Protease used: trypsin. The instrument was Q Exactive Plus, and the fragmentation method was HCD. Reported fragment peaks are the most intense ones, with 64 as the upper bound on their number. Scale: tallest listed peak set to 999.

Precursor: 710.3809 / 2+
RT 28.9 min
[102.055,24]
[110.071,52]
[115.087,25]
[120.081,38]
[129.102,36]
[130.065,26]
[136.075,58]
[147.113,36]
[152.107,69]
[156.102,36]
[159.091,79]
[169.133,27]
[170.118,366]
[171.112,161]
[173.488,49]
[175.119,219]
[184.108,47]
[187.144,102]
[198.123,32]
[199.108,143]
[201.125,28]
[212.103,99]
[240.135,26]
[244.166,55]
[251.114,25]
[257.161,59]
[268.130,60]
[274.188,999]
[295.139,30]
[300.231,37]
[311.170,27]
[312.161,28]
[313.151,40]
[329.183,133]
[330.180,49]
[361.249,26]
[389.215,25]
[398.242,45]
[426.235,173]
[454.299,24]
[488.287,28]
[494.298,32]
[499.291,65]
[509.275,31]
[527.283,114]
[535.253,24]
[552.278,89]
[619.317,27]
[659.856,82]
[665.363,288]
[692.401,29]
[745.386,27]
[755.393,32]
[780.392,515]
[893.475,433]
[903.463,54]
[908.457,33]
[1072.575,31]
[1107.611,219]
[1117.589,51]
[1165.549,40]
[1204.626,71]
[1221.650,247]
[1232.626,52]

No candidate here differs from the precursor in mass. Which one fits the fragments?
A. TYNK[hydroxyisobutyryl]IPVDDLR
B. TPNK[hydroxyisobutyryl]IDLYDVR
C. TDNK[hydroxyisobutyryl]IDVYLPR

Answer: B
Matched b and y fragment ions: 3 for A, 14 for B and 2 for C.

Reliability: 90%
Annotated peaks: 136.075: immonium Y, 171.112: a2, 175.119: y1, 184.108: PN-CO internal, 199.108: b2, 212.103: PN internal, 257.161: y2-NH3, 274.188: y2, 295.139: b3-H2O, 313.151: b3, 329.183: NK[hydroxyisobutyryl] internal, 389.215: y3, 426.235: b7-NH3 2+, 499.291: a4, 509.275: b4-H2O, 527.283: b4, 535.253: y4-NH3, 552.278: y4, 659.856: y10 2+, 665.363: y5, 755.393: b6, 780.392: y6, 893.475: y7, 1107.611: y8, 1204.626: y9-NH3, 1221.650: y9